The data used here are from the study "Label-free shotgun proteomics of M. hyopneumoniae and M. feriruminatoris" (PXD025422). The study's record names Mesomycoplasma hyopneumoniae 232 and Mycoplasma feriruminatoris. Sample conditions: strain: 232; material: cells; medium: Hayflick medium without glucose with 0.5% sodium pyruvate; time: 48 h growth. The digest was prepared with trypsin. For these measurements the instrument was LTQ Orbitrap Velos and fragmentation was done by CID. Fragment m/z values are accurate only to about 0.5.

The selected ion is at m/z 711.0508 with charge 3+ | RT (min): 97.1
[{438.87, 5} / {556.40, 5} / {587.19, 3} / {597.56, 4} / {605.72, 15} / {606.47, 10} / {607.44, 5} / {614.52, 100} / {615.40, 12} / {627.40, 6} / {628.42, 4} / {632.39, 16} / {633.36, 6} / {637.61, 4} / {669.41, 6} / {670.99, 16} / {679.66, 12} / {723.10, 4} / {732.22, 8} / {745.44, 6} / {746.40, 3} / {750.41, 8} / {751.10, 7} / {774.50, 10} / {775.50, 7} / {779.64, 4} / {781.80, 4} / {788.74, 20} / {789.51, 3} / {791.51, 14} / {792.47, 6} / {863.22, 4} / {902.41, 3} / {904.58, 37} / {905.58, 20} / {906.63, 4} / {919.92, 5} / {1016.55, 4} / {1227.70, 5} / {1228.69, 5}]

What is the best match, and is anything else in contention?
ADLHGIIALPNNQFGYIFK
Probability: 0.99
Other possibilities: n/a

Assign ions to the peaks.
| m/z | ion |
|---|---|
| 606.47 | b12-H2O²⁺ |
| 614.52 | y10²⁺ |
| 627.40 | y5 |
| 679.66 | b13²⁺ |
| 774.50 | y6 |
| 791.51 | b8 |
| 792.47 | b8 13C |
| 863.22 | b16²⁺ |
| 902.41 | y7 |
| 904.58 | b9 |
| 905.58 | b9 13C |
| 1016.55 | y8 |
| 1227.70 | y10 |

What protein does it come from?
ABC3 transporter permease C-terminal domain-containing protein (mhp452, Q600K3, Mesomycoplasma hyopneumoniae), residues 630 to 648.

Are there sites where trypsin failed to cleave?
None.

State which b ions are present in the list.
b8, b9, b13 and b16.

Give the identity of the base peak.
m/z 614.52 is y10²⁺: the last 10 residues (PNNQFGYIFK), charge 2+.